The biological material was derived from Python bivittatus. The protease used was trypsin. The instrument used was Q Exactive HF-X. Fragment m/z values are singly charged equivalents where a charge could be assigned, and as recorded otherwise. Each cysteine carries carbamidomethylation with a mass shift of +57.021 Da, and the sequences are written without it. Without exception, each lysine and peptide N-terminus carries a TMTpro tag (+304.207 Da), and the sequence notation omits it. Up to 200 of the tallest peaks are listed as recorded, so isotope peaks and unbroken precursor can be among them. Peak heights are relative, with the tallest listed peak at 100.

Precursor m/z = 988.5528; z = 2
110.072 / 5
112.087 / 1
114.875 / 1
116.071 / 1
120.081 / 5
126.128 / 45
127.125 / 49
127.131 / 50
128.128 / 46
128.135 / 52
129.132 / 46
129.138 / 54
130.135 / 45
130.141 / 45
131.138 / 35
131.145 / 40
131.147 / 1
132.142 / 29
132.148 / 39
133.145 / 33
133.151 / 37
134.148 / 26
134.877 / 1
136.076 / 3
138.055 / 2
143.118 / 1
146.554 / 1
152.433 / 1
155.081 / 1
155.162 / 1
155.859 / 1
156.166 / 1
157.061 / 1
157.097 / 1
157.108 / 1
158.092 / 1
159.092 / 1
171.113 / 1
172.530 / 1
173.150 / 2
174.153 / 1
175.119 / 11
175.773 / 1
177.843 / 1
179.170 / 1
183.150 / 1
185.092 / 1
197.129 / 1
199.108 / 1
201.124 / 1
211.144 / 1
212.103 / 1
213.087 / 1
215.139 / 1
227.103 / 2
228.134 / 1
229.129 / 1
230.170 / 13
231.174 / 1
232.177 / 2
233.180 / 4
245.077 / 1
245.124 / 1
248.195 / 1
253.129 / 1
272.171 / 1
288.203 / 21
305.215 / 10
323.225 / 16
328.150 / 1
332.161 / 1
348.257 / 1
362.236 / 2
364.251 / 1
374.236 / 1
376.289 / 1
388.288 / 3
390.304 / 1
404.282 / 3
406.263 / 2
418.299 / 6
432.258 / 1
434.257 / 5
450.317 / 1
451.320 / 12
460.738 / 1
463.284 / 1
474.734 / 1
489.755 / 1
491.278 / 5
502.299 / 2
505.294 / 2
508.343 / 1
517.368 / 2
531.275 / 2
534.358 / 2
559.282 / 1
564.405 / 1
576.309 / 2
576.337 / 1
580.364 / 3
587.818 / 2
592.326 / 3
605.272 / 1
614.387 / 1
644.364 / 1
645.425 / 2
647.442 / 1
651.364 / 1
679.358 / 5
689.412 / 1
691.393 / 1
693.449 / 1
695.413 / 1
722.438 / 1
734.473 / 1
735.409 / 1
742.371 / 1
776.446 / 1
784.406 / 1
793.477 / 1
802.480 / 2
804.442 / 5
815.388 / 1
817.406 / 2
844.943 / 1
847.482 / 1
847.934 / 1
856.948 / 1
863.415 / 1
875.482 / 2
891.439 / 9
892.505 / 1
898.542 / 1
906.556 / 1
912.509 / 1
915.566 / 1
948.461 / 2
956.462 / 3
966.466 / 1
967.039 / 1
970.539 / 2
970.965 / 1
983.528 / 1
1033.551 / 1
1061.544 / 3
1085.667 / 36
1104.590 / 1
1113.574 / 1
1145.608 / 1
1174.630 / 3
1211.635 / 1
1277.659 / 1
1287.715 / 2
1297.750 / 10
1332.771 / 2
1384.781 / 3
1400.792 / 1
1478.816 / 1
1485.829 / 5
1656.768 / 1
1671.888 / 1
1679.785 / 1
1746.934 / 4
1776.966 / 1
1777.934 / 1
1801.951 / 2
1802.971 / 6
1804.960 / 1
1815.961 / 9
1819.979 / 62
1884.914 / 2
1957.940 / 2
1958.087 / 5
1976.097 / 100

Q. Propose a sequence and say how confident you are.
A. GETSPDGLLLLGSGLSR
Posterior probability: 99%

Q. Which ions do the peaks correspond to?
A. 112.087: R-NH3 immonium | 126.128: reporter ion | 127.125: reporter ion | 127.131: reporter ion | 128.128: reporter ion | 128.135: reporter ion | 129.132: reporter ion | 129.138: reporter ion | 130.135: reporter ion | 130.141: reporter ion | 131.138: reporter ion | 131.145: reporter ion | 131.147: reporter ion | 132.142: reporter ion | 132.148: reporter ion | 133.145: reporter ion | 133.151: reporter ion | 134.148: reporter ion | 157.108: y_1-H2O | 158.092: y_1-NH3 | 175.119: y_1 | 245.124: y_2-NH3 | 305.215: cleaved tag | 362.236: b_1 | 432.258: y_4 | 463.284: a_2 | 491.278: b_2 | 559.282: y_6-NH3 | 576.309: y_6 | 592.326: b_3 | 651.364: a_4 | 679.358: b_4 | 802.480: y_8 | 891.439: b_6 | 898.542: y_9-NH3 | 915.566: y_9 | 948.461: b_7 | 1033.551: a_8 | 1061.544: b_8 | 1085.667: y_11 | 1174.630: b_9 | 1287.715: b_10 | 1297.750: y_13 | 1384.781: y_14 | 1400.792: b_11 | 1485.829: y_15 | 1976.097: precursor

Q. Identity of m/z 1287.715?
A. m/z 1287.715: b_10, the first 10 residues (GETSPDGLLL), charge 1+.